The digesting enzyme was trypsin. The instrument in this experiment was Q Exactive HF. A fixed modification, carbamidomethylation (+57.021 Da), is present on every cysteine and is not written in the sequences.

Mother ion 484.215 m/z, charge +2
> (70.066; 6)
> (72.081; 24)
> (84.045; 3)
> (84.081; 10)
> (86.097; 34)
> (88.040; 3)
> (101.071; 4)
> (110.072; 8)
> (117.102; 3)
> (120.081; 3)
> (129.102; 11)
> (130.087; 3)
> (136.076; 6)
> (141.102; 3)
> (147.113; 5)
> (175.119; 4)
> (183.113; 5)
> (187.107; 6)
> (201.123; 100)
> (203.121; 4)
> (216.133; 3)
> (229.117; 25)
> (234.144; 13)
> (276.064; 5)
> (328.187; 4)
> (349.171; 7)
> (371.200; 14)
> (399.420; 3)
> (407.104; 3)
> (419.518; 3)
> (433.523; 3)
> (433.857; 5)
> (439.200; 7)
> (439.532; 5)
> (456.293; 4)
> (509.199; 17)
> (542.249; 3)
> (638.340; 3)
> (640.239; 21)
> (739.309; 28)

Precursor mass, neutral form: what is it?
The value is 966.415 Da, the product of (m/z − 1.00728) and 2.

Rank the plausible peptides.
DIVMCDSK
Confidence: 99%
Other candidates: n/a

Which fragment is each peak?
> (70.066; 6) ?
> (72.081; 24) imm. V
> (84.045; 3) ?
> (84.081; 10) imm. K-NH3
> (86.097; 34) imm. L/I
> (88.040; 3) a_1
> (101.071; 4) ?
> (110.072; 8) ?
> (117.102; 3) ?
> (120.081; 3) ?
> (129.102; 11) y_1-H2O
> (130.087; 3) y_1-NH3
> (136.076; 6) ?
> (141.102; 3) ?
> (147.113; 5) y_1
> (175.119; 4) ?
> (183.113; 5) ?
> (187.107; 6) ?
> (201.123; 100) a_2
> (203.121; 4) ?
> (216.133; 3) y_2-H2O
> (229.117; 25) b_2
> (234.144; 13) y_2
> (276.064; 5) CD internal
> (328.187; 4) b_3
> (349.171; 7) y_3
> (371.200; 14) ?
> (399.420; 3) ?
> (407.104; 3) MCD internal
> (419.518; 3) ?
> (433.523; 3) ?
> (433.857; 5) ?
> (439.200; 7) ?
> (439.532; 5) ?
> (456.293; 4) ?
> (509.199; 17) y_4
> (542.249; 3) ?
> (638.340; 3) ?
> (640.239; 21) y_5
> (739.309; 28) y_6

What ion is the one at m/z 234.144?
The ion y_2 gives the peak at m/z 234.144; it corresponds to the last 2 residues (SK), charge 1+.

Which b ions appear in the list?
b2 and b3.